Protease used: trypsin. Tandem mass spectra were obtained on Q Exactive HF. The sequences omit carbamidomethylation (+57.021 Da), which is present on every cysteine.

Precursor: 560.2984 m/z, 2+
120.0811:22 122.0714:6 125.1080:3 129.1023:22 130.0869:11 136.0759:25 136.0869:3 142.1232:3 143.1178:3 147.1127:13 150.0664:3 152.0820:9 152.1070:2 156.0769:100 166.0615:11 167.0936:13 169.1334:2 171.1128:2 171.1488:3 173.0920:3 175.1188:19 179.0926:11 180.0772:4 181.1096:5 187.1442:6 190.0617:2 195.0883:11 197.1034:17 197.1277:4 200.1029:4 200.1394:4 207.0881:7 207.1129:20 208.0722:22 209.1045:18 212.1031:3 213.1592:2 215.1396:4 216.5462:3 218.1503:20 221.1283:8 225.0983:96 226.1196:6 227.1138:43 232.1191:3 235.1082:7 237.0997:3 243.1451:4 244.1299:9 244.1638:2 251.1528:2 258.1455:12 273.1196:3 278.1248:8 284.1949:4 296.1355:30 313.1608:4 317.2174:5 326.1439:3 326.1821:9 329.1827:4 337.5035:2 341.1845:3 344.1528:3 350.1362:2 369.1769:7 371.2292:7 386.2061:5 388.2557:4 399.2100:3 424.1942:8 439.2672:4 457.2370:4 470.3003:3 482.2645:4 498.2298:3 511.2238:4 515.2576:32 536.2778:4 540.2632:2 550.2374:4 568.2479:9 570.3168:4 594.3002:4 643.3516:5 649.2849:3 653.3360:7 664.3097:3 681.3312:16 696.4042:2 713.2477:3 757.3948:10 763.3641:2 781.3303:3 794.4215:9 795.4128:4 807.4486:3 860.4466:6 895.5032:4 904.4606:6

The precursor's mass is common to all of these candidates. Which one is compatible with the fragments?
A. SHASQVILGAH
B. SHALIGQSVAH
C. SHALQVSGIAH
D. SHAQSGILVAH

D, SHAQSGILVAH. b and y ions with a match: 6 for A, 7 for B, 5 for C and 13 for D.

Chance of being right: 0.99
Peak assignments: 156.08 is y1 | 227.11 is y2 | 326.18 is y3 | 439.27 is y4 | 696.40 is y7 | 895.50 is y9 | 225.10 is b2 | 296.14 is b3 | 424.19 is b4 | 511.22 is b5 | 568.25 is b6 | 681.33 is b7 | 794.42 is b8 | 209.10 is y2-H2O | 207.09 is b2-H2O | 278.12 is b3-H2O | 550.24 is b6-H2O | 664.31 is b7-NH3 | 197.10 is a2 | 653.34 is a7 | 143.12 is internal GI-CO | 171.11 is internal GI | 200.10 is internal AQ | 213.16 is internal LV | 258.15 is internal SGI | 273.12 is internal QSG | 284.19 is internal GIL | 371.23 is internal SGIL | 386.21 is internal QSGI